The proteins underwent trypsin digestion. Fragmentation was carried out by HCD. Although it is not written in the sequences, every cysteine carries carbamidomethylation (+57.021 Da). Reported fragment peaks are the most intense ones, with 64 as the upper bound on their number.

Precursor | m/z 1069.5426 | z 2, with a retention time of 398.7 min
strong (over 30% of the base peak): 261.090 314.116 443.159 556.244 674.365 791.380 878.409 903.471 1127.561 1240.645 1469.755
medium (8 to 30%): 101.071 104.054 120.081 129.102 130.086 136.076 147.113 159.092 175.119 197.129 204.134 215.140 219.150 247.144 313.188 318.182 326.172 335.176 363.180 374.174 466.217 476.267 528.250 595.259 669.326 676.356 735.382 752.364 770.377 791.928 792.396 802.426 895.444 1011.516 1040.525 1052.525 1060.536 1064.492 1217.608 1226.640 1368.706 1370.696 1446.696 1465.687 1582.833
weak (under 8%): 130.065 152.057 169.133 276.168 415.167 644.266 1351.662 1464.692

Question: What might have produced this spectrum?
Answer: [-17.0265]-QAMEILTQLSHTQPTLGMR (confidence 99%)

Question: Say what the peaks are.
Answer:
| m/z | ion |
|---|---|
| 101.071 | Imm-Q |
| 104.054 | Imm-M |
| 175.119 | y1 |
| 197.129 | internal LT-18 |
| 215.140 | internal LT |
| 261.090 | internal ME |
| 314.116 | b3 |
| 363.180 | y3 |
| 374.174 | internal MEI |
| 415.167 | a4 |
| 443.159 | b4 |
| 476.267 | y4 |
| 528.250 | a5 |
| 556.244 | b5 |
| 669.326 | b6 |
| 674.365 | y6 |
| 735.382 | y13(2+) |
| 752.364 | b7-18 |
| 770.377 | b7 |
| 791.928 | y14(2+) |
| 802.426 | y7 |
| 903.471 | y8 |
| 1011.516 | b9 |
| 1040.525 | y9 |
| 1060.536 | precursor-18(2+) |
| 1127.561 | y10 |
| 1217.608 | b11-18 |
| 1240.645 | y11 |
| 1368.706 | y12 |
| 1446.696 | b13-18 |
| 1469.755 | y13 |
| 1582.833 | y14 |